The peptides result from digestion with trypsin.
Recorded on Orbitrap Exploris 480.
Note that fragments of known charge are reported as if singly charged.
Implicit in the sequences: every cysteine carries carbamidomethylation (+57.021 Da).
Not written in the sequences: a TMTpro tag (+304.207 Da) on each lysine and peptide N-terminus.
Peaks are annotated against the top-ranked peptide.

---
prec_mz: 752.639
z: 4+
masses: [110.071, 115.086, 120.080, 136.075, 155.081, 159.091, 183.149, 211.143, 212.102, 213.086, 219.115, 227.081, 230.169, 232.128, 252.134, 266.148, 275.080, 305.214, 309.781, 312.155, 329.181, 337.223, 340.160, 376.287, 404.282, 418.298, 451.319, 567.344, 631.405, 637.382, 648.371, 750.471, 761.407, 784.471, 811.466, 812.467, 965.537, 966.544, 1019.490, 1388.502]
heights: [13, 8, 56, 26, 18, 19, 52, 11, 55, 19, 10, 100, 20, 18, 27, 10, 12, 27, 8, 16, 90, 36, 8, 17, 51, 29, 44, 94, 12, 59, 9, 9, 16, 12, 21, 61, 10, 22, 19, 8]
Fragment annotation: 451.319 y1 +K; 637.382 y3 +GE; 750.471 y4 +I; 418.298 b1 +I; 761.407 b4 +NDN; 1019.490 b6 +EE; 120.080 Imm-F; 305.214 cleaved tag
Peptide candidates:
1. INDNEEFTIM(ox)VPLFCNIGEK (prob. 0.90)
Modifications: oxidation on M10; Formula: C121[13C]14H213N27[15N]4O41S2; Bonds covered: 6 of 19; Observed mass: 3006.527 Da; Order not fixed by the main ion series: N2-N4, F7-N16, G18-E19